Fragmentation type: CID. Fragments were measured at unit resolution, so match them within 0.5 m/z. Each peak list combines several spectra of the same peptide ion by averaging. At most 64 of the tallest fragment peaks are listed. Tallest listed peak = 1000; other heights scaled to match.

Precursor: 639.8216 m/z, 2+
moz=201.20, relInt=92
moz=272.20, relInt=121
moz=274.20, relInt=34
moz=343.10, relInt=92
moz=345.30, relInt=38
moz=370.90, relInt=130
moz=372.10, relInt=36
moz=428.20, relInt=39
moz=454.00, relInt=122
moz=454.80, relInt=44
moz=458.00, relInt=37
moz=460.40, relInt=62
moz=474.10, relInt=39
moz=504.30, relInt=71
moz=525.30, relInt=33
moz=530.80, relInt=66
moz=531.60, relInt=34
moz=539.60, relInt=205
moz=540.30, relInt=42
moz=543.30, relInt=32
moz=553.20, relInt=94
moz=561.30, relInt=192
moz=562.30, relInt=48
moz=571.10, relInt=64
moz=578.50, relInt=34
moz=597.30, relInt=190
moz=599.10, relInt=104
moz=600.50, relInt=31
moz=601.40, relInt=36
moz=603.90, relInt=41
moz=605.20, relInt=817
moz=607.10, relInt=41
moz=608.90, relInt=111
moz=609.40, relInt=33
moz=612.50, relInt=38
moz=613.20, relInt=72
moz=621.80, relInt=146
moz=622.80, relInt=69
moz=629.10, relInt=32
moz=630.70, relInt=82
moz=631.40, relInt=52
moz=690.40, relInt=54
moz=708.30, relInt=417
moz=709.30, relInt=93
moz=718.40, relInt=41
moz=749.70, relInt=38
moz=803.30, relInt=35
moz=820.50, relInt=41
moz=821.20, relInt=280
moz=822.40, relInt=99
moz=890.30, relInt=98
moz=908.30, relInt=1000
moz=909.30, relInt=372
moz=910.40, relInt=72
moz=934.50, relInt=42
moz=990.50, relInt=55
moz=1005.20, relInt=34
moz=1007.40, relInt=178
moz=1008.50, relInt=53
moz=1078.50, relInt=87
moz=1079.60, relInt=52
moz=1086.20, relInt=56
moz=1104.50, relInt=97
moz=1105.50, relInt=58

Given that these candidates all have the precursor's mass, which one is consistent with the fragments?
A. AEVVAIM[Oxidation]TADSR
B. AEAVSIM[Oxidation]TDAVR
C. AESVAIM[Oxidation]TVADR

Candidate B: AEAVSIM[Oxidation]TDAVR. b and y ions with a match: 5 for A, 22 for B and 12 for C.

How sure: confident, 99%
Fragment assignments:
b_2: 201.20
b_3: 272.20
y_2: 274.20
a_4: 343.10
y_3: 345.30
b_4: 370.90
y_4: 460.40
y_9^2+: 504.30
y_10^2+: 539.60
b_6-H2O: 553.20
y_5: 561.30
y_5 iso1: 562.30
p-H2O^2+: 630.70
y_6: 708.30
y_6 iso1: 709.30
b_7: 718.40
y_7-H2O: 803.30
y_7: 821.20
y_8-H2O: 890.30
y_8: 908.30
y_8 iso1: 909.30
b_9: 934.50
y_9-NH3: 990.50
y_9: 1007.40
y_9 iso1: 1008.50
y_10: 1078.50
y_10 iso1: 1079.60
b_11: 1104.50
b_11 iso1: 1105.50